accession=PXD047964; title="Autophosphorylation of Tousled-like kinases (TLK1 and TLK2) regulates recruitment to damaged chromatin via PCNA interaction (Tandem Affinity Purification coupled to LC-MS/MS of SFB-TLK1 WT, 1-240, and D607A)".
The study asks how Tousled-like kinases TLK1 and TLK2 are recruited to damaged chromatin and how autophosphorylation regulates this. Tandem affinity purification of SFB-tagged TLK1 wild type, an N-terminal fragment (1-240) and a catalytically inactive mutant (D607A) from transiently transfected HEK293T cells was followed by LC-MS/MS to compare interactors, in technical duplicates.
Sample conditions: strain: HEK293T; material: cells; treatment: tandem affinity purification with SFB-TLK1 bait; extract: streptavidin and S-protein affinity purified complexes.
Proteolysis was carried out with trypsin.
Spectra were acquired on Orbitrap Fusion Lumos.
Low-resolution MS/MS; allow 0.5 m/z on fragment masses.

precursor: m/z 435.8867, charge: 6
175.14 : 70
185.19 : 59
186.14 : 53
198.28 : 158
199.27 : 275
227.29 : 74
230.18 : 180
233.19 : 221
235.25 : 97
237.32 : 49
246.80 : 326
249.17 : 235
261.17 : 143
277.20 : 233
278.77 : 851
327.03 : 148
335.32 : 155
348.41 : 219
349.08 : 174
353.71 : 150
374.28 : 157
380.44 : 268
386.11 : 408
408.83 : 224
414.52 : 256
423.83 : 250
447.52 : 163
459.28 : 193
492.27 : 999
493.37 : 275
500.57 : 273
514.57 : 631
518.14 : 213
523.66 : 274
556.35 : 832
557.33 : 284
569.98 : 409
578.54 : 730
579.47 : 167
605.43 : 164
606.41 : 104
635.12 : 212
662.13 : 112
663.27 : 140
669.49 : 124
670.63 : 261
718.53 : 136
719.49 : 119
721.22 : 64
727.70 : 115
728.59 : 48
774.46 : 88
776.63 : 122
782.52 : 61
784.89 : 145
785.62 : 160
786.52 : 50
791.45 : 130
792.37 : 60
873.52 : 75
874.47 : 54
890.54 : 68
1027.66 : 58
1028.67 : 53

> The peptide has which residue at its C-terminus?
R, that is, arginine.

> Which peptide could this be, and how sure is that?
* KEDRFDVHQLANDPYLLPHM(ox)R - 0.98

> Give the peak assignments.
175.14 (y1); 230.18 (a2 or y3 2+); 278.77 (y4 2+); 335.32 (y5 2+); 423.83 (b10 3+); 447.52 (b11 3+); 459.28 (y3); 514.57 (b8 2+); 556.35 (y4); 557.33 (y4 isotope); 578.54 (b9 2+); 635.12 (b10 2+); 669.49 (y5); 670.63 (b11 2+); 727.70 (b12 2+); 782.52 (y6); 784.89 (b13 2+); 791.45 (b6); 873.52 (b7-NH3); 874.47 (b7-NH3 isotope); 890.54 (b7); 1027.66 (b8)

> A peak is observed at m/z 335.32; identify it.
The ion y5 2+ accounts for m/z 335.32: the last 5 residues (LPHMR), charge 2+.

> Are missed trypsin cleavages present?
Missed cleavage count: 2; located after K1 and R4.

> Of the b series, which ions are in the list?
b6, b7, b8, b9, b10, b11, b12 and b13.